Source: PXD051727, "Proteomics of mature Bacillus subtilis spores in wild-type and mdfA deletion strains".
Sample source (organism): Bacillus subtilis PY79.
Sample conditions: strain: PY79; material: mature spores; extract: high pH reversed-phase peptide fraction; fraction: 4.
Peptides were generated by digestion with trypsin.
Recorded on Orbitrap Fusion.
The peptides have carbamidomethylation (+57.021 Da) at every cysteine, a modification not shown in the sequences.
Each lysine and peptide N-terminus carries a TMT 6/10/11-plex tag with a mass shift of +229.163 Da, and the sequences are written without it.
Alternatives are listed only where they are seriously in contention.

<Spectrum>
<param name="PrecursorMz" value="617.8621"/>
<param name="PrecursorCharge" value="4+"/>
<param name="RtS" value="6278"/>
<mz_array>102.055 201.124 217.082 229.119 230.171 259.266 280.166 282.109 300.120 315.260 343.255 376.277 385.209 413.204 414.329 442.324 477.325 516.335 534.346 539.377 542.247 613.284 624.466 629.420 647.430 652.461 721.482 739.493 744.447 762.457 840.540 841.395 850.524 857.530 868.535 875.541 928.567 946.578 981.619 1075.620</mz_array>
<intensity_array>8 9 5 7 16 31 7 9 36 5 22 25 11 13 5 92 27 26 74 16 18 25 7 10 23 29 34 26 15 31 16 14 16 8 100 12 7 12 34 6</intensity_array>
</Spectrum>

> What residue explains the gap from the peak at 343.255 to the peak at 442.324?
Observed 99.069, residue mass 99.068, matched to valine (V).

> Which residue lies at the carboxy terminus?
Residue: lysine (K).

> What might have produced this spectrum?
1) IVPISEIPSDLEAIDIGTK 99%

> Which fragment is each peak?
  868.54 b6
  442.32 b2
  534.35 y3
  300.12 internal-PSD
  721.48 b5-H2O
  981.62 b7
  762.46 y5
  652.46 b4
  477.33 y2
  516.34 y3-H2O
  739.49 b5
  376.28 y1
  613.28 internal-PSDLEA
  647.43 y4
  343.26 b1
  542.25 internal-PSDLE
  840.54 a6
  850.52 b6-H2O
  230.17 whole tag
  539.38 b3
  744.45 y5-H2O
  413.20 internal-IPSD
  875.54 y6
  946.58 y7
  629.42 y4-H2O
  282.11 internal-PSD-H2O
  201.12 internal-IS
  857.53 y6-H2O
  102.06 imm E
  624.47 a4
  229.12 internal-DL
  928.57 y7-H2O
  1075.62 y8
  315.26 a1
  217.08 internal-SE
  414.33 a2